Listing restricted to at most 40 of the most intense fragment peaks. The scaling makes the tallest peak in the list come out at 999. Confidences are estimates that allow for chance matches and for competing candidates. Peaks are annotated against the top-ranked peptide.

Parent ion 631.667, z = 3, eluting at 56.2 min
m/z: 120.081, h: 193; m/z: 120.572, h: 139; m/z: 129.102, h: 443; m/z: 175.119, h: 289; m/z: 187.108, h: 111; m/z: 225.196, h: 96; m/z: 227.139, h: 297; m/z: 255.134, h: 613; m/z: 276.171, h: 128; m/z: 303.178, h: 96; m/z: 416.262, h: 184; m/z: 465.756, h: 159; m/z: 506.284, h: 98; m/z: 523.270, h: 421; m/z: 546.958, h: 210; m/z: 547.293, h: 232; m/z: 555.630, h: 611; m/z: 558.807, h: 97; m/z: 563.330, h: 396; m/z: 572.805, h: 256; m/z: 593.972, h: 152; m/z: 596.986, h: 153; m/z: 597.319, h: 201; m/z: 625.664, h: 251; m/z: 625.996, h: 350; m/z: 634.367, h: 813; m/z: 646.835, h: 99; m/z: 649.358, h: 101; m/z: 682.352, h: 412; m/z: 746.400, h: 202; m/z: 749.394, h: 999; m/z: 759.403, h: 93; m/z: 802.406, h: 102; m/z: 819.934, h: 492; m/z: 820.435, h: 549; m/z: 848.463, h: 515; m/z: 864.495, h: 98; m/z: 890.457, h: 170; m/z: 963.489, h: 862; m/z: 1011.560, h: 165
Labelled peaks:
mz,ion
120.081,F immonium
175.119,y1
227.139,a2
255.134,b2
276.171,internal FK
303.178,y2
416.262,y3
465.756,b8 2+
523.270,b9 2+
546.958,y14 3+
547.293,y14 3+ M+1
563.330,y4
572.805,b10 2+
625.664,precursor-H2O 3+
625.996,precursor-NH3 3+
634.367,y5
646.835,y11 2+
682.352,y12 2+
746.400,y13 2+
749.394,y6
802.406,b7
819.934,y14 2+
820.435,y14 2+ M+1
848.463,y7
963.489,y8
Peptide: (+26.02)-IDFKANSKDVDAFLQR - leaning, 65%
Precursor neutral mass: 1891.979 Da

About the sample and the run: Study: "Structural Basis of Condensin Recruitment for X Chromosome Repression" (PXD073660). Species sampled: Caenorhabditis elegans. Conditions of this sample: treatment: BS3 cross-linking; dose: 0.5 mM BS3; extract: in-gel trypsin digest of cross-linked bands. Proteolytic enzyme: trypsin. Instrument | Orbitrap Ascend.